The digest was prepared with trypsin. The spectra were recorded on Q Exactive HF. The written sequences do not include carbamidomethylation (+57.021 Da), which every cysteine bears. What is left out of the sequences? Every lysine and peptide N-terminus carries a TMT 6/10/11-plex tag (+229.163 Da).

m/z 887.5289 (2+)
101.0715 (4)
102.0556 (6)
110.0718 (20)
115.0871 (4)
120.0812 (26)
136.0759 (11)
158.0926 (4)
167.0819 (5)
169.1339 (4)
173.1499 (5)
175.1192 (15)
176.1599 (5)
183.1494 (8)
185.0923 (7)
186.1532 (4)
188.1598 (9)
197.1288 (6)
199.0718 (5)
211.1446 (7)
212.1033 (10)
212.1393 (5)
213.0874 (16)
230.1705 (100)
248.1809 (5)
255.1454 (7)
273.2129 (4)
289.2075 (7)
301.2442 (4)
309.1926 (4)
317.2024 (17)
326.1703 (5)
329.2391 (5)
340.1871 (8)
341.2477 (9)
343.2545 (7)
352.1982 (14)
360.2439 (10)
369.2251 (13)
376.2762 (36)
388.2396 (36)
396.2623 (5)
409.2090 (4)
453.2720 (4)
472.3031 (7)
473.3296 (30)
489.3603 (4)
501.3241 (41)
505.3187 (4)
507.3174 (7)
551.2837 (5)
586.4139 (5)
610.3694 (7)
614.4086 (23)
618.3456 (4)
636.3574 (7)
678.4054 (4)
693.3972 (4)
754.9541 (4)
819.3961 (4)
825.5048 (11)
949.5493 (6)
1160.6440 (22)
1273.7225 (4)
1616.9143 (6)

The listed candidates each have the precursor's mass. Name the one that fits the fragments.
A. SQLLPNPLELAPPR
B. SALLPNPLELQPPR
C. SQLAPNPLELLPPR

Answer: B (SALLPNPLELQPPR). b and y ions matched to peaks: 3 for A, 11 for B and 3 for C.

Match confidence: high, 99%
Ion assignments: y1 at 175.1192, y3 at 369.2251, y5 at 610.3694, y8 at 949.5493, y10 at 1160.6440, y11 at 1273.7225, b1 at 317.2024, b2 at 388.2396, b3 at 501.3241, b4 at 614.4086, b6 at 825.5048, y1-NH3 at 158.0926, y2-NH3 at 255.1454, y3-NH3 at 352.1982, a1 at 289.2075, a2 at 360.2439, a3 at 473.3296, a4 at 586.4139, PLE internal at 340.1871, PLEL internal at 453.2720, PNPLE internal at 551.2837, imm Q at 101.0715, imm E at 102.0556, intact tag at 230.1705